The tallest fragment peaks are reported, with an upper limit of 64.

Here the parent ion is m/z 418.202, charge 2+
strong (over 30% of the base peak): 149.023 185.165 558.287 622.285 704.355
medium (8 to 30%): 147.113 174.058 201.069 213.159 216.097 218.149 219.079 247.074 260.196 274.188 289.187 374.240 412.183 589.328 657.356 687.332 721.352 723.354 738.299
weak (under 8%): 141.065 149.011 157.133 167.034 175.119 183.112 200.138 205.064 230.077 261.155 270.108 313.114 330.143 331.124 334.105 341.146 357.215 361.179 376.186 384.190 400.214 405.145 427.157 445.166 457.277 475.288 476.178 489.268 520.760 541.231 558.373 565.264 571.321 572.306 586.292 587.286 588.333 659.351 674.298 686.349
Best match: MDNTNLK
Certainty: 99%
Molecular formula: C33H58N10O13S
Theoretical neutral mass: 834.3906 Da
Explained intensity: 23%
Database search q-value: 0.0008
Protein: Pyruvate dehydrogenase E1 component (B9G79_16325, A0A1Z3NC53)
Species: Bdellovibrio bacteriovorus
Peaks accounted for: y1 at 147.113 | a2 at 219.079 | b2 at 247.074 | y2 at 260.196 | DNT-H2O internal at 313.114 | NTN internal at 330.143 | DNT internal at 331.124 | y3-NH3 at 357.215 | y3 at 374.240 | DNTN internal at 445.166 | y4-H2O at 457.277 | y4 at 475.288 | y5-H2O at 571.321 | y5-NH3 at 572.306 | y5 at 589.328 | y6-H2O at 686.349 | y6-NH3 at 687.332 | y6 at 704.355
Another precursor seems to contribute: LVGM(ox)EAAK [z=2] - b2 at 213.159 | y2 at 218.149 | y3 at 289.187 | y5 at 565.264 | y6 at 622.285 | y7 at 721.352

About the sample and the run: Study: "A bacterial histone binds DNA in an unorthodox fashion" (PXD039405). Recorded for this sample: organism: Bdellovibrio bacteriovorus; material: cells; extract: whole cell extract; method: Q Exactive, HCD, 120 min gradient. Proteolysis was carried out with trypsin. For these spectra the fragmentation method was HCD.